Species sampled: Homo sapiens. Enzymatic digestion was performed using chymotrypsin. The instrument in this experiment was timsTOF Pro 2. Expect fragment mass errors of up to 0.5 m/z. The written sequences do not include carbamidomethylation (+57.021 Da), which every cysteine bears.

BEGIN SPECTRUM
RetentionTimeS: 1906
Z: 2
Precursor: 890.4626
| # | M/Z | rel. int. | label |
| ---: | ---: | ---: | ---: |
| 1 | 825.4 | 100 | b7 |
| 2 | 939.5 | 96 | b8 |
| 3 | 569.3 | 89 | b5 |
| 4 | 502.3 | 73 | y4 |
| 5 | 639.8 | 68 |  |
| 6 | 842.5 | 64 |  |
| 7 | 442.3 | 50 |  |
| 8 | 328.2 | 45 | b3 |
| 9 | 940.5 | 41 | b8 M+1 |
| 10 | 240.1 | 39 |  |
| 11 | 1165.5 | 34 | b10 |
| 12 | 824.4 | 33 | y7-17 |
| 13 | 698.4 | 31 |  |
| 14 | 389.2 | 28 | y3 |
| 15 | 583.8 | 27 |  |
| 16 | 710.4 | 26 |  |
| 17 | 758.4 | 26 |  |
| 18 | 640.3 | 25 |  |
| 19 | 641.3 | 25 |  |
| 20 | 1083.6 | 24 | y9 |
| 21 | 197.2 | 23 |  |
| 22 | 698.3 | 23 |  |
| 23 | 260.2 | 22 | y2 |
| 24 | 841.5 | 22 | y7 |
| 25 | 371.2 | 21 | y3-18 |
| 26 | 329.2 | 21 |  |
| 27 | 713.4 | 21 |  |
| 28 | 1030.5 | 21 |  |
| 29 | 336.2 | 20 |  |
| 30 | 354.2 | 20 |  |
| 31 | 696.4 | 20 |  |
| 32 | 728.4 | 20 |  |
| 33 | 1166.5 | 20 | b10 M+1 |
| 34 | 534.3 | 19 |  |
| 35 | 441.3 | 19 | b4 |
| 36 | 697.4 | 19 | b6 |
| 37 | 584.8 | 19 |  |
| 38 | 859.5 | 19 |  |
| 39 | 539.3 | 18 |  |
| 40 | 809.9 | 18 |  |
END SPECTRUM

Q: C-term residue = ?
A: Leucine or isoleucine (L/I)

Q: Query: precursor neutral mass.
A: Neutral mass = 2 × (m/z − 1.00728) = 1778.911 Da.

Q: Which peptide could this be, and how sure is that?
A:
  AQQIQQQNPELIEQL - 99%

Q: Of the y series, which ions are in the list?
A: y2, y3, y4, y7 and y9.